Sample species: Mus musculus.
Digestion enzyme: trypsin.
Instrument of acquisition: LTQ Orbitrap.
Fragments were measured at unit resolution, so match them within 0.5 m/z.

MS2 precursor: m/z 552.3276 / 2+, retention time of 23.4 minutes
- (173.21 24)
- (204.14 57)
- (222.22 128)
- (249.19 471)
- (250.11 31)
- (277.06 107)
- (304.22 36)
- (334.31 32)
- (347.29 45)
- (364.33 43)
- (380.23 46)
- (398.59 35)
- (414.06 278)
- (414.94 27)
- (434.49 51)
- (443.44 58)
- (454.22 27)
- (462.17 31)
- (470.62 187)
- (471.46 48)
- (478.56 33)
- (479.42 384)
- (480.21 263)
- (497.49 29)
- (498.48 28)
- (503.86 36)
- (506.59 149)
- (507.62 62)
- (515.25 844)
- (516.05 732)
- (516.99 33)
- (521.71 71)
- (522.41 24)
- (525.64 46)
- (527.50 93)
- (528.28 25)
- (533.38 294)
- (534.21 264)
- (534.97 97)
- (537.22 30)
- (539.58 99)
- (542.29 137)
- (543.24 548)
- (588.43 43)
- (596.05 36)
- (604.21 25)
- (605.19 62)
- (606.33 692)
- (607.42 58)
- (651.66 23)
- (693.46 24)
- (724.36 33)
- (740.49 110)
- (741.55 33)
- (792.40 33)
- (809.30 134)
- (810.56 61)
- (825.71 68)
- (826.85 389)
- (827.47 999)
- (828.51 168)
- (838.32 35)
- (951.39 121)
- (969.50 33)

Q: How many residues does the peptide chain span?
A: Peptide length = 9 residues.

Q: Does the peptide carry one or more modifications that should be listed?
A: Yes, list a heavy SILAC label on K4 and a heavy SILAC label on K9.

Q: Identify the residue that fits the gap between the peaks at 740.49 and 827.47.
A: Observed difference: 86.98. Matching residue: serine (S). Residue mass: 87.03.

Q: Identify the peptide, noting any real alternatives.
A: YISK[Label:13C(6)]PENLK[Label:13C(6)]
Certainty: very high

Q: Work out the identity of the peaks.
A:
380.23 → y(3)
606.33 → y(5)
740.49 → y(6)
827.47 → y(7)
277.06 → b(2)
724.36 → b(6)
838.32 → b(7)
951.39 → b(8)
249.19 → a(2)
543.24 → precursor-H2O++
607.42 → y(5) iso1
741.55 → y(6) iso1
828.51 → y(7) iso1

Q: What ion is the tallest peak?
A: The annotation at m/z 827.47 is y(7), which stands for the last 7 residues (SKPENLK), charge 1+.

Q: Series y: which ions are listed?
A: y3, y5, y6 and y7.

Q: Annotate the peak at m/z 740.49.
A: The ion observed at m/z 740.49 is y(6). It represents the last 6 residues (KPENLK), charge 1+.